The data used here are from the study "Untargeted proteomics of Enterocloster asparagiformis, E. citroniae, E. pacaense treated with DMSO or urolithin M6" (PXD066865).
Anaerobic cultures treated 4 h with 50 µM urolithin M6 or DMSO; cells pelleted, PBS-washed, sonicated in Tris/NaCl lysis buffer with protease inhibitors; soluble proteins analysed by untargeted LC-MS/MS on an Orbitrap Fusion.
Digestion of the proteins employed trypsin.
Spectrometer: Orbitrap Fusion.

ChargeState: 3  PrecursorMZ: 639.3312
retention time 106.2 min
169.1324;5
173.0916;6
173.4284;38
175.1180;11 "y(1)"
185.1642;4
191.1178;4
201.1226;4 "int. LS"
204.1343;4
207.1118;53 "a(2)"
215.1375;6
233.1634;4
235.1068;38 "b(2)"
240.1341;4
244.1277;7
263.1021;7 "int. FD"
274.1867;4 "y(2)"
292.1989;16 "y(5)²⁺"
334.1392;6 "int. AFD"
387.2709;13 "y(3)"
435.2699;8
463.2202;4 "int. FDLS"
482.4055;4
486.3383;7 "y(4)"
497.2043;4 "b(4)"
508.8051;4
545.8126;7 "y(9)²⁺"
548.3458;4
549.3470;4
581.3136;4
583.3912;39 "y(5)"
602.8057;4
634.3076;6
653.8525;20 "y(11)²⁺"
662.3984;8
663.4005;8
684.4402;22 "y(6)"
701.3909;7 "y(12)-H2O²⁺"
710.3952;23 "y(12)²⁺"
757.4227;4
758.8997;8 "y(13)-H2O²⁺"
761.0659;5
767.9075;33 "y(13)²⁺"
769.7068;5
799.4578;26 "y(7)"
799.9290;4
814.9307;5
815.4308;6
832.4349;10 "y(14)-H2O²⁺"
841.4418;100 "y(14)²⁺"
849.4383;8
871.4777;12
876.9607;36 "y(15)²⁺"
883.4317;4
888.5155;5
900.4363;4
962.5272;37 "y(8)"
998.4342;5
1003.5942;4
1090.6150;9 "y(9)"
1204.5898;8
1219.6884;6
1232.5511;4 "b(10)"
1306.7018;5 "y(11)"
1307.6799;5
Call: YAFDLSEKYDTPVIVR
Match confidence: 0.99
Could also be: none
Molecular formula: C89H134N20O27
Mass error: -0.5 ppm
Cleavages seen: 14 of 15
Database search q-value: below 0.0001
Protein: Putative indolepyruvate ferredoxin oxidoreductase, alpha subunit (CLOSTASPAR_05071, C0D724)
Protein's organism: [Clostridium] asparagiforme
Order not shown by the fragments: S6-E7